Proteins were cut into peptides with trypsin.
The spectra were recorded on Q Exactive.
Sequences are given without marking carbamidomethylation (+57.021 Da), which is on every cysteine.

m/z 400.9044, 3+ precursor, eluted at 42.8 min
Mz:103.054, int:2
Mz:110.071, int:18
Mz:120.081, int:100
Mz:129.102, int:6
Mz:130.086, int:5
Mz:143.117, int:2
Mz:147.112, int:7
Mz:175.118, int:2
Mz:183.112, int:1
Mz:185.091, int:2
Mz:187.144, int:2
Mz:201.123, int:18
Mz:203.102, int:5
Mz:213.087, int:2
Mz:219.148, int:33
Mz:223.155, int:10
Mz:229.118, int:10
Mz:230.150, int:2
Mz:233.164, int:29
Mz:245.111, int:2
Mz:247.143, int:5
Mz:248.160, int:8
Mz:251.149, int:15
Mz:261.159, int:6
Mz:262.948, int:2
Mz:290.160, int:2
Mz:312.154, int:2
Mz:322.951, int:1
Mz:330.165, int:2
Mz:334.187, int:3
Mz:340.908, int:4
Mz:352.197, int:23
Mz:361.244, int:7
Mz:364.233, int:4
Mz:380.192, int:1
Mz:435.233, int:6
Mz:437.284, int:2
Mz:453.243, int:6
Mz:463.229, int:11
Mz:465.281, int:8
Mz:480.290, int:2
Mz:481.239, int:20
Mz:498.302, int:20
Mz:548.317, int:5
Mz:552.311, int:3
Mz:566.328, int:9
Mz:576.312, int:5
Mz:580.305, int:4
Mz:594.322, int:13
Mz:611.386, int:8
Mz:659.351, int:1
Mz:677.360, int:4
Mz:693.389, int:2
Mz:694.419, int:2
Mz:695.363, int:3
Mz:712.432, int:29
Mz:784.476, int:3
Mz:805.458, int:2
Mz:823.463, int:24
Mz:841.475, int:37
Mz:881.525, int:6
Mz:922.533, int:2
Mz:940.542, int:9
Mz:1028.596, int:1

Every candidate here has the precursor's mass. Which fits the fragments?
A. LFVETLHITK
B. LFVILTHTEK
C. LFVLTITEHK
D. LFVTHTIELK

Answer A: LFVETLHITK. Count the b and y ions that match: 9 for A, 4 for B, 4 for C and 4 for D.

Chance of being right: 99%
Marked peaks: imm H = 110.07; imm F = 120.08; y1-H2O = 129.10; y1-NH3 = 130.09; y1 = 147.11; VE-CO internal = 201.12; FV-CO internal = 219.15; LH-CO internal = 223.16; VE internal = 229.12; y2-H2O = 230.15; a2 = 233.16; FV internal = 247.14; y2 = 248.16; LH internal = 251.15; b2 = 261.16; VET-H2O internal = 312.15; VET internal = 330.17; TLH-H2O internal = 334.19; TLH internal = 352.20; y3 = 361.24; LHI internal = 364.23; TLHI internal = 465.28; y4-H2O = 480.29; ETLH internal = 481.24; y4 = 498.30; y5 = 611.39; y6-H2O = 694.42; y6 = 712.43; y7-H2O = 823.46; y7 = 841.48; y8-H2O = 922.53; y8 = 940.54